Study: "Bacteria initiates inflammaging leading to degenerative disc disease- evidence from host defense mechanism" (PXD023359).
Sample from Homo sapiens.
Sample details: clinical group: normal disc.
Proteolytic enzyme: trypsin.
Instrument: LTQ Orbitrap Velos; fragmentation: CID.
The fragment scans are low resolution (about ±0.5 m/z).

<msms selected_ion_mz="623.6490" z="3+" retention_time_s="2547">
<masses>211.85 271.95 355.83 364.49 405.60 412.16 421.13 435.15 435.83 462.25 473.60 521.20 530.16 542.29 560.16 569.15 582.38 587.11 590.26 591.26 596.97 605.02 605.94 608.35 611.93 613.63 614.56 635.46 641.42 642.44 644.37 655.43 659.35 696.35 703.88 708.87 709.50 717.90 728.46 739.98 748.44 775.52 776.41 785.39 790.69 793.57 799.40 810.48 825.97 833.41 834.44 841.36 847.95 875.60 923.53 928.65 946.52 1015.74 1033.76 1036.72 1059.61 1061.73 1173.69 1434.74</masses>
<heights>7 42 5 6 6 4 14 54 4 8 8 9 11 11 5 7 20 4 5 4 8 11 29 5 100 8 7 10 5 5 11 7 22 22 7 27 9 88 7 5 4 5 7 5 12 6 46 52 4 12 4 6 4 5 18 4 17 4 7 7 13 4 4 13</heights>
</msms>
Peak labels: 435.15 (y3), 582.38 (y4), 696.35 (y5), 810.48 (y6), 923.53 (y7), 462.25 (y7²⁺), 1036.72 (y8), 605.94 (y9²⁺), 655.43 (y10²⁺), 748.44 (y12²⁺), 560.16 (b6), 659.35 (b7), 833.41 (b8), 946.52 (b9), 1059.61 (b10), 530.16 (b10²⁺), 1173.69 (b11), 644.37 (b12²⁺), 1434.74 (b13), 717.90 (b13²⁺), 799.40 (b14²⁺), 847.95 (b15²⁺), 596.97 (y9-H2O²⁺), 542.29 (b6-H2O), 641.42 (b7-H2O), 521.20 (b10-H2O²⁺), 635.46 (b12-H2O²⁺), 708.87 (b13-H2O²⁺), 790.69 (b14-H2O²⁺)
Likeliest peptide: (cam)-SGTASVVC(pam)LLNNFYPR
P(correct): 0.60
Competing matches: something else 0.40
Neutral mass: 1867.925 Da